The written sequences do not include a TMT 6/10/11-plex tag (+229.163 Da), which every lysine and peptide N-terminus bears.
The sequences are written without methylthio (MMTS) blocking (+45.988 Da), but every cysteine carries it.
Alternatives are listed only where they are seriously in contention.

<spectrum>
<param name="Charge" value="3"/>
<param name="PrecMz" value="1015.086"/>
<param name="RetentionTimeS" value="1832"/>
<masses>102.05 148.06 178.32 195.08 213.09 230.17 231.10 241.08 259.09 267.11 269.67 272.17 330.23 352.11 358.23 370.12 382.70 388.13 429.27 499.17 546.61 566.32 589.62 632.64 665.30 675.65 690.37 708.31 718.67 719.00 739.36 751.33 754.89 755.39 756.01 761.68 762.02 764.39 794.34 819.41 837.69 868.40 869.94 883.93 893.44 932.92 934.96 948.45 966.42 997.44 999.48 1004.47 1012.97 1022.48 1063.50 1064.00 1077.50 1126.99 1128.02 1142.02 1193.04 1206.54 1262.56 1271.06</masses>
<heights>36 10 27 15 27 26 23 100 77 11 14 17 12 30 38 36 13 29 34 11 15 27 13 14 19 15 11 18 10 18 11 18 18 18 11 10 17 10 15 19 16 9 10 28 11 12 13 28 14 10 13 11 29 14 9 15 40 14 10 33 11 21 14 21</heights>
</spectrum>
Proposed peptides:
1) QAHS[Phospho]EEEKEEEEEEEEEQEE (0.99)
Modifications: phosphorylation on S4
Monoisotopic mass: 3042.2392 Da
Backbone bonds with an ion: 8 of 19
From protein: Histidine-rich calcium-binding protein (Hrc, Q9WVE4)
Observed mass: 3042.236 Da
Order not fixed by the main ion series: S4-K8, E13-E19
Ions assigned: 102.05 (imm(E)), 148.06 (y1), 230.17 (tag ion), 259.09 (y2-H2O), 330.23 (a1), 358.23 (b1), 382.70 (b5-H3PO4++), 388.13 (y3-NH3), 429.27 (b2), 566.32 (b3), 690.37 (b8-H3PO4++), 739.36 (b8++), 754.89 (b9-H3PO4++), 755.39 (b9-H3PO4++ 13C), 764.39 (b5-H3PO4), 819.41 (b10-H3PO4++), 868.40 (b10++), 883.93 (b11-H3PO4++), 893.44 (b6-H3PO4), 932.92 (b11++), 948.45 (b12-H3PO4++), 997.44 (b12++), 1012.97 (b13-H3PO4++), 1022.48 (b7-H3PO4), 1077.50 (b14-H3PO4++), 1142.02 (b15-H3PO4++), 1206.54 (b16-H3PO4++), 1271.06 (b17-H3PO4++)

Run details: Taxon: Mus musculus. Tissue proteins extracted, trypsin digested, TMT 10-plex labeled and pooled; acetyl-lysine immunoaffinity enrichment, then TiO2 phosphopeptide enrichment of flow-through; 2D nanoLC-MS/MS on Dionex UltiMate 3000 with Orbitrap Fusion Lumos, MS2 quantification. Conditions of this sample: strain: C57BL/6J; material: quadriceps muscle; extract: TiO2 phosphopeptide enrichment (acetyl-lysine flow-through); sex: female; mixed groups: young, aged, aged + Corylin, pooled reference. The digesting enzyme was trypsin. Measurements were performed with Orbitrap Fusion Lumos as the instrument.